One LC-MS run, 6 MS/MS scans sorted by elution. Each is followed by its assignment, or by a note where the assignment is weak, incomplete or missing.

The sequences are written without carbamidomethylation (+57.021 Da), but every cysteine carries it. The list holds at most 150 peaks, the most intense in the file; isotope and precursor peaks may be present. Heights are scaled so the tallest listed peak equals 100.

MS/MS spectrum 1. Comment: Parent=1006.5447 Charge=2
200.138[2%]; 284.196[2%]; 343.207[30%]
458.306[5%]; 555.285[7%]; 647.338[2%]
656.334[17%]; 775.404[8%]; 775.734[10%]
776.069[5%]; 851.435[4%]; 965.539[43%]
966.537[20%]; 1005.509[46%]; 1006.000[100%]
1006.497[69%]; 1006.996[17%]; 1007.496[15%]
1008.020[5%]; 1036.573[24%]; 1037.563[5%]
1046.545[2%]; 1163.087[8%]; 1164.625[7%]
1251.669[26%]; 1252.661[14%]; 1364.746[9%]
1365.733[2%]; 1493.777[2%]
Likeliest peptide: LAVAYEISQAPVITPDPAR as its M+1 isotope (99%)
Bond coverage: 10 of 18; Precursor neutral mass: 2011.075 Da (M+1 peak)
Assignments:
y3 +PAR	343.207
y5 +PD	555.285
y6 +T	656.334
y9 +PVI	965.539
y10 +A	1036.573
y11 +Q	1164.625
y12 +S	1251.669
y13 +I	1364.746
y14 +E	1493.777
b3 +LAV	284.196
b6 +AYE	647.338
b10	1046.545
y9 iso1	966.537
y12 iso1	1252.661

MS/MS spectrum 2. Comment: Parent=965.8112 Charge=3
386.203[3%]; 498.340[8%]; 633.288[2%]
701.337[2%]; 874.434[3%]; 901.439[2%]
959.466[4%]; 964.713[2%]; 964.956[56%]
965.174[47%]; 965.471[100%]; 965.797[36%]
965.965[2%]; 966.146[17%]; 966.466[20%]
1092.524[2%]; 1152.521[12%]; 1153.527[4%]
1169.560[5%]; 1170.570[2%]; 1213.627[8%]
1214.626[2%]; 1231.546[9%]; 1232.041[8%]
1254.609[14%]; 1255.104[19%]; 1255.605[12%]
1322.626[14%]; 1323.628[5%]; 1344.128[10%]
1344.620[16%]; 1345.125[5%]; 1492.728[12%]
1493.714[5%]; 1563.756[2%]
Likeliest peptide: KEQPFAYIDTHAGLGLYDLQGDQASR as its M+2 isotope (75%) / KEQPFAYLDTHAGIGLYDLQGDQASR as its M+2 isotope (15%)
Precursor neutral mass: 2894.412 Da (M+2 peak)
Assignments (top candidate):
y6	633.288
y8 +LQ	874.434
y10 +YD	1152.521
y12 +GL	1322.626
y14 +GL	1492.728
y15 +A	1563.756
y17²⁺ +TH	901.439
y23²⁺	1254.609
b3 +KEQ	386.203
b9	1092.524
b12²⁺ +THA	701.337
prec-NH3³⁺	959.466
y10 iso1	1153.527
y23²⁺ iso1	1255.104
y23²⁺ iso2	1255.605
y12 iso1	1323.628

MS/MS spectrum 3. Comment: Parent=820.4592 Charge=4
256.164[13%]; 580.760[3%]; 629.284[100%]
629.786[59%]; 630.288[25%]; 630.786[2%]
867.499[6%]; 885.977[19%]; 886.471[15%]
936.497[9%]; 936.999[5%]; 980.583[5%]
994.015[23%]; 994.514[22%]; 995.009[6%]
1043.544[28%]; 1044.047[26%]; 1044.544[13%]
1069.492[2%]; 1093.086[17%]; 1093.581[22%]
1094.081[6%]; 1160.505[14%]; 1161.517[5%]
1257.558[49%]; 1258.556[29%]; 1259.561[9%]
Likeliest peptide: LAALVGVQDLLVVDTPDALLIAHKDHAQDVK as its M+1 isotope (75%) / LAALVGVENLLVVDTPDALLIAHKDHAQDVK as its M+1 isotope (10%)
Precursor neutral mass: 3277.808 Da (M+1 peak)
Assignments (top candidate):
y16²⁺	885.977
y17²⁺ +T	936.497
y18²⁺ +D	994.015
y19²⁺ +V	1043.544
y20²⁺ +V	1093.086
b3 +LAA	256.164
b9	867.499
b10 +L	980.583
y16²⁺ iso1	886.471
y17²⁺ iso1	936.999
y18²⁺ iso1	994.514
y18²⁺ iso2	995.009
y19²⁺ iso1	1044.047
y19²⁺ iso2	1044.544
y20²⁺ iso1	1093.581
y20²⁺ iso2	1094.081

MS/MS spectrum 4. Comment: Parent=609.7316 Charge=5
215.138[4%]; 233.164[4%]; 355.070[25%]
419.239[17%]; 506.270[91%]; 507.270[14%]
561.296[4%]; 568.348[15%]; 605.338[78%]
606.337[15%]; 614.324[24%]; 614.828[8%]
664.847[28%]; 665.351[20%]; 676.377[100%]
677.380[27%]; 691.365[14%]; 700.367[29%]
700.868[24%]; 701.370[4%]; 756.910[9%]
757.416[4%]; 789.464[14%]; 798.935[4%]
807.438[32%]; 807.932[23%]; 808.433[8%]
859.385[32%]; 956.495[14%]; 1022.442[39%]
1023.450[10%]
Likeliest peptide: ALGVQVVGASAFDTLTLATGTATASLHDKAR as its M+2 isotope (60%)
Precursor neutral mass: 3043.622 Da (M+2 peak)
Assignments:
y12²⁺	614.324
y13²⁺ +T	664.847
y14²⁺ +A	700.367
y15²⁺ +L	756.910
y16²⁺ +T	807.438
b6	568.348
y14-H2O²⁺	691.365
y16-NH3²⁺	798.935
y12²⁺ iso1	614.828
y13²⁺ iso1	665.351
y14²⁺ iso1	700.868
y14²⁺ iso2	701.370
y15²⁺ iso1	757.416

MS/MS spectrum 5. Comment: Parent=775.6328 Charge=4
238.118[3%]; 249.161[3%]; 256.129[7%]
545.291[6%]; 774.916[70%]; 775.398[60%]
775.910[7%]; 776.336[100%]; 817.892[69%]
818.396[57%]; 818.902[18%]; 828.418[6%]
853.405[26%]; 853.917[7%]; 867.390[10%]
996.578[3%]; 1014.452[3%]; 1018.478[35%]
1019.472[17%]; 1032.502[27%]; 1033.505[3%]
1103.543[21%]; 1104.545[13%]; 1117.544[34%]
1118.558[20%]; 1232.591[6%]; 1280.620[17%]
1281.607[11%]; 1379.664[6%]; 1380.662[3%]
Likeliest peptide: FFHLMLDGGVYLAPSAFEAGFTSIAHGDK as its M+1 isotope (90%)
Bond coverage: 11 of 28; Precursor neutral mass: 3098.502 Da (M+1 peak)
Assignments:
y8	828.418
y10 +GF	1032.502
y11 +A	1103.543
y12 +E	1232.591
y13 +F	1379.664
y16²⁺ +PSA	817.892
y17²⁺ +A	853.405
b4	545.291
b9	1018.478
b10 +V	1117.544
b11 +Y	1280.620
prec³⁺	1033.505
internal APS-H2O	238.118
internal APS	256.129
y16²⁺ iso1	818.396
y16²⁺ iso2	818.902
y11 iso1	1104.545
y13 iso1	1380.662

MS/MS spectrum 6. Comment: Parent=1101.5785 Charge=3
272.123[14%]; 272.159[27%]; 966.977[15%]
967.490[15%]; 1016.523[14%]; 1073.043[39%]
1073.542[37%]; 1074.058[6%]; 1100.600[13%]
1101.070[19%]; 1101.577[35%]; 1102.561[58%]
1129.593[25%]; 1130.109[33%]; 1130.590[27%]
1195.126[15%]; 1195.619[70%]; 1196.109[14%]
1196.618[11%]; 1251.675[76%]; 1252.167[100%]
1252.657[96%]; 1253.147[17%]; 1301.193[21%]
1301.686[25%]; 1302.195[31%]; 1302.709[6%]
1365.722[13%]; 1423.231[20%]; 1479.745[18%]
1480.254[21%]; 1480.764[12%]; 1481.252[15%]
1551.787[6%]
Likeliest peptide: SLAANDQVLMLLVADQGCRPLADISVQAFGK as its M+2 isotope (85%)
Bond coverage: 9 of 30; Precursor neutral mass: 3301.714 Da (M+2 peak)
Assignments:
y18²⁺	966.977
y19²⁺ +V	1016.523
y20²⁺ +L	1073.043
y21²⁺ +L	1129.593
y22²⁺ +M	1195.126
y23²⁺ +L	1251.675
y24²⁺ +V	1301.193
y27²⁺ +NDQ	1479.745
b3 +SLA	272.159
y20²⁺ iso1	1073.542
y22²⁺ iso1	1195.619
y23²⁺ iso1	1252.167
y24²⁺ iso1	1301.686
y24²⁺ iso2	1302.195
y27²⁺ iso1	1480.254
y27²⁺ iso2	1480.764

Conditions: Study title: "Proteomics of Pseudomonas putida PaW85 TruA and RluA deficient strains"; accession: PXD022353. Taxonomy: Pseudomonas putida KT2440. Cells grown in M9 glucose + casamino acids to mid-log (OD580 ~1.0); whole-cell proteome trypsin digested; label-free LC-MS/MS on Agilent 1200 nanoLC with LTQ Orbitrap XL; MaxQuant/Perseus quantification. The sample: strain: PaW85 (KT2440 isogenic); material: whole cells; genotype: rluA deletion; medium: M9 glucose + casamino acids; time: mid-log phase. The proteins had been digested by trypsin. Note that the instrument was LTQ Orbitrap XL.